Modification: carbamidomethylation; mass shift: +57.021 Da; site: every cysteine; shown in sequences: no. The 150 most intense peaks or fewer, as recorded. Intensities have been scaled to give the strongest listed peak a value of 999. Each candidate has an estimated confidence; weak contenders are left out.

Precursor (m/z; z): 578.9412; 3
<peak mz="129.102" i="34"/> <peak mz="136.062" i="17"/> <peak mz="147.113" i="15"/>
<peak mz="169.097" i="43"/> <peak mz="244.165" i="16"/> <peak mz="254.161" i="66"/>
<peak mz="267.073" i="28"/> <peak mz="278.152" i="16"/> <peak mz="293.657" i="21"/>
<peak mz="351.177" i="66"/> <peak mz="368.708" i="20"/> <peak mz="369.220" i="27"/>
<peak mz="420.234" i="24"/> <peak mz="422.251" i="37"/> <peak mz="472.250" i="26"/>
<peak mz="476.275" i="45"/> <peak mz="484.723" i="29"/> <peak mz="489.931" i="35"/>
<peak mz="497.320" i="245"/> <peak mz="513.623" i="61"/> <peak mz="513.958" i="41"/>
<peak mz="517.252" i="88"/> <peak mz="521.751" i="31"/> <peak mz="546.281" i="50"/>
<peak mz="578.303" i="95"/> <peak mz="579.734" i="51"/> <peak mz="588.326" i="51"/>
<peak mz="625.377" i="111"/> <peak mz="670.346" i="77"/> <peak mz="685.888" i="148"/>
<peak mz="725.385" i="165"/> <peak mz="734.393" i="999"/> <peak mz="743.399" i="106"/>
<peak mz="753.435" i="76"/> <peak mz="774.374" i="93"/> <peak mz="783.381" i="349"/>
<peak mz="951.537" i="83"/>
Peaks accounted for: 147.113 [y1 +K] | 244.165 [y2 +P] | 497.320 [y4 +PR] | 625.377 [y5 +Q] | 753.435 [y6 +Q] | 951.537 [y8 +PT] | 476.275 [y8 2+] | 267.073 [b2 +VS(ph)] | 129.102 [y1-H2O] | 368.708 [y6-NH3 2+] | 685.888 [y12-H3PO4 2+] | 169.097 [b2-H3PO4] | 422.251 [b4-H3PO4] | 546.281 [p-H3PO4 3+]
Ranking:
- VS(ph)PRPS(ph)PTQQPRPK - 99%
PTMs: phosphorylation on S2 and phosphorylation on S6
Elemental formula: C68H117N23O26P2
Theoretical neutral mass: 1733.8015 Da
Bond coverage: 7 of 13
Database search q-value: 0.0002
Organism: Homo sapiens
Measured neutral mass: 1733.802 Da
Residues whose order the peaks leave open: V1-S2, P3-S6, P7-T8, P11-R12

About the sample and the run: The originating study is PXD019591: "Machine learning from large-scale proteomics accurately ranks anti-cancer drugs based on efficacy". The sample was prepared from Homo sapiens. Conditions of this sample: material: cancer cell line. Digestion: trypsin. The instrument was Q Exactive Plus.